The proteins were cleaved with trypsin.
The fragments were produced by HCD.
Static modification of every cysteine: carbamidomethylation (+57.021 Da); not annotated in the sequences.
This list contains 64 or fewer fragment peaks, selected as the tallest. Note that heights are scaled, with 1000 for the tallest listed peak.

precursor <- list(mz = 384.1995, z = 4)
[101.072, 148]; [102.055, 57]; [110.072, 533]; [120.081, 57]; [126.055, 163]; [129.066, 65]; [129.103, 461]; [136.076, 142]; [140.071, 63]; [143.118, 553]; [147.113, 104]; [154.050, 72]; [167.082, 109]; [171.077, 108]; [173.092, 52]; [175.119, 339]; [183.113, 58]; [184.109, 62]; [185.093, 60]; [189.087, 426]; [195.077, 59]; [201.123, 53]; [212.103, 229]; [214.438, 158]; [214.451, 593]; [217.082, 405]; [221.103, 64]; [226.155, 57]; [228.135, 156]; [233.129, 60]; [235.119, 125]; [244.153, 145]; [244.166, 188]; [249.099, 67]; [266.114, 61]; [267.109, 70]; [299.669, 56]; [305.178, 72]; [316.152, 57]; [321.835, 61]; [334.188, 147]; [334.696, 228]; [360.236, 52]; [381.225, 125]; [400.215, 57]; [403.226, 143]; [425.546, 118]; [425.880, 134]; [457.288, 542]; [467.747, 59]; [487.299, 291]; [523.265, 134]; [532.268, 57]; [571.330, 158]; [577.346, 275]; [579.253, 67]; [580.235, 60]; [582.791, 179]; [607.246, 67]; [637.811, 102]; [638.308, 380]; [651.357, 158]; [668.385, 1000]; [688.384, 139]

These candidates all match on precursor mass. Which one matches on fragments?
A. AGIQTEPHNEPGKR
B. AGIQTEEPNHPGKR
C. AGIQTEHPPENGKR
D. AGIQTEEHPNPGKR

AGIQTEEHPNPGKR, option D. b and y ions matched: 7 for A, 8 for B, 6 for C and 11 for D.

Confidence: high, 99%
Assigned peaks: a2 at 101.07; E immonium at 102.06; H immonium at 110.07; b2 at 129.07; y1 at 175.12; y6²⁺ at 334.70; y3 at 360.24; y7²⁺ at 403.23; y4 at 457.29; y8²⁺ at 467.75; y9-H2O²⁺ at 523.27; y9²⁺ at 532.27; y5 at 571.33; y10²⁺ at 582.79; y11-H2O²⁺ at 637.81; y11-NH3²⁺ at 638.31; y6-NH3 at 651.36; y6 at 668.39